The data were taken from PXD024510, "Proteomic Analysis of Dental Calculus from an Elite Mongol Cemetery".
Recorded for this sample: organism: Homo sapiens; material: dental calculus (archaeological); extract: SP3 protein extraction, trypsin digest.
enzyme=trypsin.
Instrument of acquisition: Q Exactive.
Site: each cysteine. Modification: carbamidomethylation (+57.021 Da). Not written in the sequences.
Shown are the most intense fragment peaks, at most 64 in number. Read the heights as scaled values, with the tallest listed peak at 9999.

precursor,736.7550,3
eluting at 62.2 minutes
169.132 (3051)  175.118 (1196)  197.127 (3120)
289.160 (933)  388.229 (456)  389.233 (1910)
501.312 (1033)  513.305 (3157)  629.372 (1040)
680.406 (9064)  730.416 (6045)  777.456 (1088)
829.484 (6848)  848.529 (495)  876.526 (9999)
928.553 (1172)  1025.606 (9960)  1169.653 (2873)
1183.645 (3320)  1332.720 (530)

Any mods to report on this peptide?
No, none.

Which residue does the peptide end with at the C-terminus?
That is arginine (R).

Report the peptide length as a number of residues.
Length: 20 residues.

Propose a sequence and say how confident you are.
RPLVVDPVYGSPVVTQLVNR
Assignment confidence: 99%

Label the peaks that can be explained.
y1 (175.118), y2 (289.160), y3 (388.229), y4 (501.312), y5 (629.372), y6 (730.416), y7 (829.484), y8 (928.553), y9 (1025.606), y9++ (513.305), y11 (1169.653), y12 (1332.720), b6 (680.406), b7 (777.456), b7++ (389.233), b8 (876.526), b11 (1183.645), a8 (848.529), int PV-CO (169.132), int PV (197.127)

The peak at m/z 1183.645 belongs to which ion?
Identity of m/z 1183.645: b11 - the first 11 residues (RPLVVDPVYGS), charge 1+.

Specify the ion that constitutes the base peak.
Assignment for m/z 876.526: b8, i.e. the first 8 residues (RPLVVDPV), charge 1+.

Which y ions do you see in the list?
y1, y2, y3, y4, y5, y6, y7, y8, y9, y11 and y12.

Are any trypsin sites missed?
No missed sites.